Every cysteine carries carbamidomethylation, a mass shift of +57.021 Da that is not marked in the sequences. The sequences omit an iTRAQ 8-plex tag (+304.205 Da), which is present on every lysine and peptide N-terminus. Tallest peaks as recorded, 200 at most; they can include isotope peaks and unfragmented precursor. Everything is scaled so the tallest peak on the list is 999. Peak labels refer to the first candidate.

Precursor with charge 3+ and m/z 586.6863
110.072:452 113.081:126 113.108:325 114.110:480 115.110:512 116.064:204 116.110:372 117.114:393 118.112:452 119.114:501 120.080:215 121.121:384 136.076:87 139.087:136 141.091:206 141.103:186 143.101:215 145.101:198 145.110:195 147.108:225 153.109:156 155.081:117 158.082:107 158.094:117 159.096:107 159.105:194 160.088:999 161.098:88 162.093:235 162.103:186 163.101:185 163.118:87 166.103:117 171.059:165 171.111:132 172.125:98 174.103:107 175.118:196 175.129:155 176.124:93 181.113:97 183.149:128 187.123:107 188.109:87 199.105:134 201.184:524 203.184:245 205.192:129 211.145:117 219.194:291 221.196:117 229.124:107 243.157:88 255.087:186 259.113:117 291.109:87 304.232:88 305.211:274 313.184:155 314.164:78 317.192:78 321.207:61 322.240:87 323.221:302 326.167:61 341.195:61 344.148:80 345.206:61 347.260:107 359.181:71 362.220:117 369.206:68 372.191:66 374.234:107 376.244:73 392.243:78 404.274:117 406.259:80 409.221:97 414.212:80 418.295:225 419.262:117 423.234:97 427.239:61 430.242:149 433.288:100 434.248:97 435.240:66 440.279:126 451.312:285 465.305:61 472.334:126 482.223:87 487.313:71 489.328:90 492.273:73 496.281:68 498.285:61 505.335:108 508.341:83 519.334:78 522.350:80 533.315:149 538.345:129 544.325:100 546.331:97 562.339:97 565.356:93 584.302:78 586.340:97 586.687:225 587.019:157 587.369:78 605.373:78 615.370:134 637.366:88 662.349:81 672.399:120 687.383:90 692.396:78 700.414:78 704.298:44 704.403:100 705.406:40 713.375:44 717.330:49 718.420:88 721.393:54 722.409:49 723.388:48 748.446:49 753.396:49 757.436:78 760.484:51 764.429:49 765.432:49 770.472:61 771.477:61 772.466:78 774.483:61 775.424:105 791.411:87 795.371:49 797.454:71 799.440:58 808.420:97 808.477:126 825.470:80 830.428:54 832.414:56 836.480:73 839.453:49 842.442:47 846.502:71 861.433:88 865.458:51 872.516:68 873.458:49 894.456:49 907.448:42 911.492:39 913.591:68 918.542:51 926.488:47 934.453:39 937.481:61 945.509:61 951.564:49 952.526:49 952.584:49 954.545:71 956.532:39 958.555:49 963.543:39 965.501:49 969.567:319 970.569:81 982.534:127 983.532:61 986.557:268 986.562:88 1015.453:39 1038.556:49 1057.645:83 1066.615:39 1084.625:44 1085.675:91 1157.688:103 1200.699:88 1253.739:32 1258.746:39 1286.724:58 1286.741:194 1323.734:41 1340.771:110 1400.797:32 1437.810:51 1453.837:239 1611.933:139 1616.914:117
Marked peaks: 175.118 [y1 +R] | 672.399 [y6] | 771.477 [y7 +V] | 872.516 [y8 +T] | 969.567 [y9 +P] | 1253.739 [y11 +QR] | 1340.771 [y12 +S] | 418.295 [b1 +L] | 1157.688 [b8] | 1286.741 [b9 +E] | 700.414 [b10^2 +L] | 158.094 [y1-NH3] | 951.564 [y9-H2O] | 1323.734 [y12-NH3] | 487.313 [b2-H2O] | 615.370 [b3-H2O] | 772.466 [b4-NH3] | 748.446 [b11-NH3^2] | 586.687 [precursor^3] | 305.211 [tag ion] | 113.108 [reporter ion] | 114.110 [reporter ion] | 115.110 [reporter ion] | 116.110 [reporter ion] | 117.114 [reporter ion] | 118.112 [reporter ion] | 119.114 [reporter ion] | 121.121 [reporter ion] | 587.019 [precursor^3 M+1] | 970.569 [y9 M+1]
Assignment: LSQRPTVAELLAR
Est. probability: 90%
Competing matches: none
Explained intensity: 25%
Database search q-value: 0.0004
Protein match: Phosphatase and actin regulator 4 (Phactr4, Q501J7)
Location: 619-631
Organism: Mus musculus
Order taken from the database: Q3-R4, L11-A12

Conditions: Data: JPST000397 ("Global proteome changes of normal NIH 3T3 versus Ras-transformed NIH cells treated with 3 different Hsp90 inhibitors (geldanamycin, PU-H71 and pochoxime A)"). Sampled organism(s): Mus musculus. The sample: material: cultured fibroblast cells; time: 24 h treatment; medium: DMEM with 10% fetal bovine serum; mixed in run: normal NIH-3T3 and Ras-transformed NIH-3T3 cells treated with vehicle (DMSO), geldanamycin, PU-H71 or pochoxime A. Peptides were produced with trypsin as the protease. Acquisition instrument: TripleTOF 5600.